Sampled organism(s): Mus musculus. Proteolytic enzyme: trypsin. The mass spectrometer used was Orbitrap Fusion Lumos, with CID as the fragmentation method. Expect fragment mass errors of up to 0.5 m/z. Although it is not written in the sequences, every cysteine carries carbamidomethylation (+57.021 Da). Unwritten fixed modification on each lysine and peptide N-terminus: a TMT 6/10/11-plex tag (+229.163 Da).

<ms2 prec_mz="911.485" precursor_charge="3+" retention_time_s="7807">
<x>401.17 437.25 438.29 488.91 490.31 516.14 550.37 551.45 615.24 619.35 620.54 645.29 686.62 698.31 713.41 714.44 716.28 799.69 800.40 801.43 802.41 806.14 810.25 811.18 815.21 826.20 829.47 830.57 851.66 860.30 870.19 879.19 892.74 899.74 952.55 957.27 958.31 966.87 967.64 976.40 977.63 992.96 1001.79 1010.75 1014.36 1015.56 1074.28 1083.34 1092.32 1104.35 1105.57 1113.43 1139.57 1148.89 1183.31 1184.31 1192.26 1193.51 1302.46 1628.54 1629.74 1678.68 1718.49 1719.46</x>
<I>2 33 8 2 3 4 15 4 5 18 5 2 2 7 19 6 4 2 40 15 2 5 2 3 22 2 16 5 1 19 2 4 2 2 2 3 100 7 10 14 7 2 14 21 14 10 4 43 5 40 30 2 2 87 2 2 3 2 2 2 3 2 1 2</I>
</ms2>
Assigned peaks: y4 = 437.25; y4 13C = 438.29; b2 = 490.31; y5 = 550.37; y5 13C = 551.45; b3 = 619.35; b3 13C = 620.54; b4-H2O = 698.31; y6 = 713.41; y6 13C = 714.44; y7 = 800.40; y7 13C = 801.43; y15^2+ = 815.21; b5 = 829.47; b5 13C = 830.57; b13^2+ = 860.30; y16^2+ = 879.19; b15-H2O^2+ = 958.31; b15^2+ = 966.87; b6 = 976.40; b16-H2O^2+ = 1001.79; b16^2+ = 1010.75; y9 = 1014.36; y9 13C = 1015.56; b17-H2O^2+ = 1083.34; b17^2+ = 1092.32; b18-H2O^2+ = 1139.57; b18^2+ = 1148.89
Peptide: FLEPIFQPTSDDVTISYLPLAH
Match confidence: 99%
Not ruled out: -
Modifications: only the fixed ones; Molecular formula: C126[13C]4H195N26[15N]O37; Calculated mass: 2731.4312 Da; Intensity explained: 77%; Cleavages seen: 10 of 21; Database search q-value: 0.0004; Source protein: Long-chain-fatty-acid--CoA ligase 5 (Acsl5, Q8JZR0); Protein positions: 288-309; Measured neutral mass: 2731.433 Da; Termini: one end was not made by the enzyme